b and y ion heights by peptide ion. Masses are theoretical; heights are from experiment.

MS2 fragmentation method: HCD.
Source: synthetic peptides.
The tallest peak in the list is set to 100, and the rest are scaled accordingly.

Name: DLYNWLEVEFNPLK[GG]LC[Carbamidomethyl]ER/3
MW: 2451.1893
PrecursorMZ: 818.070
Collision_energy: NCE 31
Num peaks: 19
175.119 13 y1+
229.118 51 b2+
392.182 20 b3+
464.192 44 y3+
506.225 13 b4+
515.279 66 y7++
572.301 16 y8++
577.276 63 y4+
692.304 22 b5+
759.890 21 y11++
805.388 12 b6+
819.414 31 y5+
824.412 26 y12++
880.954 28 y13++
973.993 15 y14++
1029.551 100 y7+
1031.015 25 y15++
1143.594 53 y8+
1290.662 26 y9+

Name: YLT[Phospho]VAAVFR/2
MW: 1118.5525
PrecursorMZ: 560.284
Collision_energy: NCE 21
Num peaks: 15
175.119 5 y1+
277.155 44 b2+
322.187 15 y2+
421.256 9 y3+
458.169 25 b3+
478.752 11 y8++
492.293 32 y4+
557.237 7 b4+
563.330 100 y5+
628.274 6 b5+
662.398 30 y6+
699.311 2 b6+
798.380 2 b7+
843.412 55 y7+
956.497 5 y8+

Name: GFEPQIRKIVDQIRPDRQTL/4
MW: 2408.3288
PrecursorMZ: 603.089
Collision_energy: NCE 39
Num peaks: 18
132.102 21 y1+
205.097 25 b2+
233.150 4 y2+
365.198 2 y6++
443.249 2 y7++
517.309 12 y4+
563.820 37 y9++
580.008 4 y14+++
617.702 6 y15+++
621.333 11 y10++
660.388 9 y16+++
670.868 8 y11++
692.739 100 y17+++
727.410 7 y12++
729.389 14 y6+
735.754 29 y18+++
791.457 9 y13++
956.531 2 b8+

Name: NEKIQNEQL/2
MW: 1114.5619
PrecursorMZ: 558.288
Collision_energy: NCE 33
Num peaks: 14
132.102 45 y1+
244.093 100 b2+
260.160 38 y2+
364.190 10 b6++
372.188 29 b3+
428.712 30 b7++
485.272 64 b4+
503.246 5 y4+
613.330 94 b5+
727.373 44 b6+
856.416 51 b7+
872.484 30 y7+
984.474 13 b8+
1001.526 4 y8+

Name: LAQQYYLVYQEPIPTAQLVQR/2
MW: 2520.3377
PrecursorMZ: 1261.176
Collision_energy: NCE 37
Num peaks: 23
175.119 16 y1+
185.128 7 b2+
303.178 14 y2+
313.187 19 b3+
402.246 10 y3+
441.246 11 b4+
515.330 10 y4+
604.309 15 b5+
643.389 8 y5+
714.426 7 y6+
767.372 10 b6+
815.473 4 y7+
880.456 4 b7+
912.526 61 y8+
979.525 2 b8+
1025.610 2 y9+
1122.663 100 y10+
1251.706 30 y11+
1379.764 21 y12+
1542.828 51 y13+
1641.896 18 y14+
1754.980 10 y15+
1918.043 6 y16+

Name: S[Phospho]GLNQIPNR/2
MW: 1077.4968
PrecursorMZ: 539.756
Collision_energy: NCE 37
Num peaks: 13
175.119 16 y1+
225.027 2 b2+
289.162 3 y2+
338.111 10 b3+
371.204 4 y6++
386.215 100 y3+
452.154 1 b4+
499.299 28 y4+
580.213 3 b5+
627.357 24 y5+
741.400 88 y6+
854.484 1 y7+
911.506 2 y8+

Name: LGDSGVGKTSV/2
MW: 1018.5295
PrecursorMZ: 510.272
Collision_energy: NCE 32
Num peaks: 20
118.086 17 y1+
171.113 52 b2+
205.118 23 y2+
286.140 47 b3+
306.166 11 y3+
367.706 2 y8++
373.172 12 b4+
430.193 11 b5+
434.261 17 y4+
451.733 3 b10++
491.282 100 y5+
529.262 8 b6+
586.283 2 b7+
590.351 29 y6+
647.372 51 y7+
734.404 51 y8+
815.426 11 b9+
849.431 38 y9+
902.458 9 b10+
906.453 86 y10+

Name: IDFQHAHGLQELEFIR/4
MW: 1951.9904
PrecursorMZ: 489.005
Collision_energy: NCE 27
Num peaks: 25
175.119 13 y1+
218.139 3 y3++
229.118 5 b2+
288.203 11 y2+
339.203 1 y5++
383.193 4 b10+++
426.207 5 b11+++
435.271 52 y3+
453.714 8 b8++
504.245 2 b4+
510.257 12 b9++
564.314 83 y4+
574.286 48 b10++
575.634 1 y14+++
613.976 6 y15+++
638.807 100 b11++
677.398 11 y5+
695.349 8 b12++
712.341 2 b6+
725.383 2 y12++
759.870 4 b13++
806.441 5 y6+
849.400 3 b7+
906.422 3 b8+
1019.506 5 b9+

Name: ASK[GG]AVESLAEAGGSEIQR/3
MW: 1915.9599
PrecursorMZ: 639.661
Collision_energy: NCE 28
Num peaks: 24
159.076 2 b2+
175.119 6 y1+
303.178 5 y2+
394.201 3 b7++
401.214 6 b3+
409.212 3 y8++
416.262 12 y3+
450.743 5 b8++
472.251 8 b4+
486.261 10 b9++
545.304 13 y4+
550.783 6 b10++
571.320 14 b5+
632.336 12 y5+
689.358 37 y6+
700.362 10 b6+
746.379 100 y7+
787.394 18 b7+
817.416 43 y8+
900.479 17 b8+
946.459 26 y9+
971.516 14 b9+
1017.496 11 y10+
1100.558 10 b10+

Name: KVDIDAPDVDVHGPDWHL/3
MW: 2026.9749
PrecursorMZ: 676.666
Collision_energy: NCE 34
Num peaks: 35
132.102 8 y1+
228.171 21 b2+
269.161 100 y2+
343.198 31 b3+
431.204 48 y7++
455.240 48 y3+
456.282 10 b4+
480.738 17 y8++
538.251 4 y9++
570.267 4 y4+
571.309 19 b5+
587.786 10 y10++
642.346 29 b6+
645.299 2 y11++
652.828 6 b12++
667.320 21 y5+
681.338 4 b13++
693.826 29 y12++
724.341 69 y6+
729.344 10 y13++
786.857 6 y14++
787.378 19 b15++
843.400 4 y15++
854.425 21 b8+
861.400 31 y7+
880.418 4 b16++
900.913 4 y16++
953.494 2 b9+
960.469 8 y8+
1068.521 21 b10+
1075.496 10 y9+
1167.589 10 b11+
1174.564 4 y10+
1289.591 2 y11+
1386.644 4 y12+

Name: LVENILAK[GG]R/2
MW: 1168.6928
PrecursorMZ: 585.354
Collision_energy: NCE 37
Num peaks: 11
175.119 95 y1+
213.160 33 b2+
342.202 9 b3+
417.257 9 y2+
456.245 9 b4+
488.294 38 y3+
601.378 98 y4+
714.462 29 y5+
828.505 52 y6+
957.548 100 y7+
1056.616 20 y8+

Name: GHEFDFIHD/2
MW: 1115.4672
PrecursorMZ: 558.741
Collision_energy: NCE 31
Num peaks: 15
134.045 7 y1+
195.088 89 b2+
271.104 100 y2+
324.130 27 b3+
384.188 7 y3+
471.199 5 b4+
492.222 11 b8++
530.230 13 y8++
531.256 9 y4+
586.226 11 b5+
646.283 7 y5+
733.294 24 b6+
793.352 16 y6+
846.378 27 b7+
922.394 32 y7+

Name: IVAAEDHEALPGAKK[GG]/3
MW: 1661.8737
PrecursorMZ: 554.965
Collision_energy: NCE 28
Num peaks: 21
213.160 20 b2+
261.156 5 y1+
284.197 2 b3+
307.685 15 y5++
389.251 3 y2+
460.288 1 y3+
468.725 3 b9++
517.309 3 y4+
532.796 3 y9++
590.309 3 y10++
614.362 37 y5+
654.831 3 y11++
690.349 10 y12++
725.868 100 y13++
727.446 2 y6+
775.402 22 y14++
798.483 3 y7+
865.405 1 b8+
927.526 2 y8+
936.442 10 b9+
1049.526 5 b10+